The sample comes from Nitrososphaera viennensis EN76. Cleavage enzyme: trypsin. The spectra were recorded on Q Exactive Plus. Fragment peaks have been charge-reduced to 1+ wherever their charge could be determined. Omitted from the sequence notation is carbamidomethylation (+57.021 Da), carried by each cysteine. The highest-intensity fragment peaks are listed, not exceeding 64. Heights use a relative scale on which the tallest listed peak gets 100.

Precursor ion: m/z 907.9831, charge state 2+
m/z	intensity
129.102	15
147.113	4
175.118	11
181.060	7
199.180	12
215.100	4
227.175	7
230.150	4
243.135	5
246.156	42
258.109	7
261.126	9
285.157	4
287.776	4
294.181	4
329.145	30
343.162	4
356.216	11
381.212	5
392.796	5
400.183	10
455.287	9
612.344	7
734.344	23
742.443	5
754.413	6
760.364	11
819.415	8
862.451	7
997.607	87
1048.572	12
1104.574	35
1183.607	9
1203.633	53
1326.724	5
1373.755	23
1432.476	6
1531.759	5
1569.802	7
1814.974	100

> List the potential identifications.
VDNIGIVLEKPFEDAR 0.99

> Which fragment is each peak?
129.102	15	?
147.113	4	?
175.118	11	y1
181.060	7	?
199.180	12	?
215.100	4	b2
227.175	7	?
230.150	4	?
243.135	5	?
246.156	42	y2
258.109	7	?
261.126	9	?
285.157	4	int. NIG
287.776	4	?
294.181	4	?
329.145	30	b3
343.162	4	int. DNI
356.216	11	?
381.212	5	?
392.796	5	?
400.183	10	int. DNIG
455.287	9	int. IVLE
612.344	7	b6
734.344	23	y6
742.443	5	?
754.413	6	?
760.364	11	?
819.415	8	?
862.451	7	y7
997.607	87	?
1048.572	12	?
1104.574	35	y9
1183.607	9	?
1203.633	53	y10
1326.724	5	?
1373.755	23	y12
1432.476	6	?
1531.759	5	?
1569.802	7	b14
1814.974	100	?

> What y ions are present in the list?
y1, y2, y6, y7, y9, y10 and y12.